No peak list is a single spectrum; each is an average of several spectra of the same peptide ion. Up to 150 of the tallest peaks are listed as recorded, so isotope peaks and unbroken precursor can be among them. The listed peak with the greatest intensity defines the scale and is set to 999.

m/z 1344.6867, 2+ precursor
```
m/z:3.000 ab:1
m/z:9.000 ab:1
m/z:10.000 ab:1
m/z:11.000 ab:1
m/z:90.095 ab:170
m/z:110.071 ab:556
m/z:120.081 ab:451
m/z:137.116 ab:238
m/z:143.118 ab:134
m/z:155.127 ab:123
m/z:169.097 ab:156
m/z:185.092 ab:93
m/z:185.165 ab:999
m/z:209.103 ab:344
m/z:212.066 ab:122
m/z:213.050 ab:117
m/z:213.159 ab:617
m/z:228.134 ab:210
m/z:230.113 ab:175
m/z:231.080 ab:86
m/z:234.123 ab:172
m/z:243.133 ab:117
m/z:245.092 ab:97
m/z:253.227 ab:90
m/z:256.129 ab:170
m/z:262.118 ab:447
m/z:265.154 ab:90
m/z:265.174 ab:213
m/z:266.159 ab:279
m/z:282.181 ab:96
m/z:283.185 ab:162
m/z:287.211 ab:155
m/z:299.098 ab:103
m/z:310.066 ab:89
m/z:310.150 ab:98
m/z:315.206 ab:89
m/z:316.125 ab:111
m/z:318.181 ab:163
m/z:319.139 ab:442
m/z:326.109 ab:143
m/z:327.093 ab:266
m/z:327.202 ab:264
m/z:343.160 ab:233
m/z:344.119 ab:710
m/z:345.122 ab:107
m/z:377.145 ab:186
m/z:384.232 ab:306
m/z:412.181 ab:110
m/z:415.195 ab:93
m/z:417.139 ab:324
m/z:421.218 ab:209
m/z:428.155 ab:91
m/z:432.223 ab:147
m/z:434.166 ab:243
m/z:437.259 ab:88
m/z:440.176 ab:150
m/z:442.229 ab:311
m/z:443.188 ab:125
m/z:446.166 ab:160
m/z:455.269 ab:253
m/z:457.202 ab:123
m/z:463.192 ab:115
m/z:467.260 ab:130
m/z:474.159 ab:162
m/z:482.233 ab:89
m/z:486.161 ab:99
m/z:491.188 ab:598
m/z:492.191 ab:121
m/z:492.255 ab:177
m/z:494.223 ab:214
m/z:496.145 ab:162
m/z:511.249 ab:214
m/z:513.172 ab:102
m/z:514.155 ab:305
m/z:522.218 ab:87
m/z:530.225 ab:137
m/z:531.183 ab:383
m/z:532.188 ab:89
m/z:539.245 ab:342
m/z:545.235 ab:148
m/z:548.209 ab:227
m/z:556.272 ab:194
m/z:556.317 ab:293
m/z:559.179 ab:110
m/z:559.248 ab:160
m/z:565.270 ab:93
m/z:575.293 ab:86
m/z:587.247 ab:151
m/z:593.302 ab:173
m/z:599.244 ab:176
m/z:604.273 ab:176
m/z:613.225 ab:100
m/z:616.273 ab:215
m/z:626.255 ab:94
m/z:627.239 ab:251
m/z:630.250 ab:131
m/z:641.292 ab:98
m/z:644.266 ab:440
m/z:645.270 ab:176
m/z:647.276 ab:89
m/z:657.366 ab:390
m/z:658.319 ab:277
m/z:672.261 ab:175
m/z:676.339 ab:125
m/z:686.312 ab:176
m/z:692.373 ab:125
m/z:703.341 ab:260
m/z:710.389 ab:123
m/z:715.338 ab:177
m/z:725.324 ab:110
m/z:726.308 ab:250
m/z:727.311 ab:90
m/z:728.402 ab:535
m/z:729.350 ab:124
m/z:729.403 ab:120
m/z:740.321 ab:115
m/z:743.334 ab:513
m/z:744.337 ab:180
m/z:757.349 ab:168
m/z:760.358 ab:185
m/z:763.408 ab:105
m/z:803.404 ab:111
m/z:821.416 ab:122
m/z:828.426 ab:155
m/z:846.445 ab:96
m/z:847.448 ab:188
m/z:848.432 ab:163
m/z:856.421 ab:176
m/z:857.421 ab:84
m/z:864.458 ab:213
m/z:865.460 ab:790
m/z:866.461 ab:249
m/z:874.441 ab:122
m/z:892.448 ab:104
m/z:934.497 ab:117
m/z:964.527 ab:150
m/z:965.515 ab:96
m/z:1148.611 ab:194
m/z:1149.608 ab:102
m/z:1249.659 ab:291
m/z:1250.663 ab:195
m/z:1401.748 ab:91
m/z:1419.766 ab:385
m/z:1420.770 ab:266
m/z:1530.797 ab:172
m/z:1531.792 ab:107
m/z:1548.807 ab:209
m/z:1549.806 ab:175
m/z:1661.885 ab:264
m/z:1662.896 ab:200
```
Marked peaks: a2 at 185.165, internal-NDN at 344.119, b2 at 213.159, internal-NDNF at 491.188, Imm-H at 110.071, b7-NH3 at 743.334, Imm-F at 120.081, internal-NFG at 319.139, b5-NH3 at 539.245, b4 at 442.229, b3 at 327.202, b6 at 703.341, internal-DNFG at 434.166, internal-IND at 343.160, b5 at 556.272, internal-DNF at 377.145, b7 at 760.358, b7-NH3 M+1 at 744.337, b8-NH3 at 856.421, b6-NH3 at 686.312, internal-FGI at 318.181, internal-NFGI at 432.223, internal-INDN at 457.202, internal-NDNF M+1 at 492.191, internal-NDN M+1 at 345.122, b8-NH3 M+1 at 857.421
Best hit: VINDNFGIIEGLM(+57.02)TTVH(+57.02)ATTATQK (moderate, 70%); or VINDNFGIIE(+57.02)GLM(+57.02)TTVHATTATQK (very low, 15%)
Positional isomers that this scan does not fully resolve.
Protein's organism: Escherichia coli

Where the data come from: The sample material stems from Escherichia coli. The fragments were produced by HCD.